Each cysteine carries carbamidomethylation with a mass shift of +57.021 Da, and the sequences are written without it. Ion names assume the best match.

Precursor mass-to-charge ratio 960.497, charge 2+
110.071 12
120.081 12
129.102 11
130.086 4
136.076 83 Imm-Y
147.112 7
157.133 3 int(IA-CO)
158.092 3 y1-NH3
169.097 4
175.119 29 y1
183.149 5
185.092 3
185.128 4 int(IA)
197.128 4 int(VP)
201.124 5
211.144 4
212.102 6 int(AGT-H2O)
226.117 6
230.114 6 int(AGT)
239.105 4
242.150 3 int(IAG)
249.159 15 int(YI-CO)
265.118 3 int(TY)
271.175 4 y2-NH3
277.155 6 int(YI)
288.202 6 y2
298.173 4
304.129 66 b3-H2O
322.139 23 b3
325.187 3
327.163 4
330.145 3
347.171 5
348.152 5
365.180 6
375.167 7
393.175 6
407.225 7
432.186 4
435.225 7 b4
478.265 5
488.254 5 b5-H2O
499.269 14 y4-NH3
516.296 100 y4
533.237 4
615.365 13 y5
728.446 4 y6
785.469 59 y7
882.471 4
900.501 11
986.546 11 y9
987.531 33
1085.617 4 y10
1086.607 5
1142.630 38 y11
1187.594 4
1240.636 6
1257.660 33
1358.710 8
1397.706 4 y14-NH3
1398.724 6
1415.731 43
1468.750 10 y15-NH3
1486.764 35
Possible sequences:
  GTYIAGTNGVSNGLVPMLR (confidence 0.90)
PTMs: none
Molecular formula: C83H138N24O26S
Monoisotopic mass: 1918.9935 Da
Explained intensity: 62%
Measured neutral mass: 1918.979 Da

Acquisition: The study covers Spodoptera frugiperda and Trichoplusia ni. The sample: strain: Sf21; material: cells; extract: tryptic peptides, high pH reversed-phase prefractionated; method: MaxQuant Andromeda peak list, HCD FTMS. The protease here was trypsin. Peaks come from MaxQuant's processed lists, in which most multiply charged fragments are given as 1+.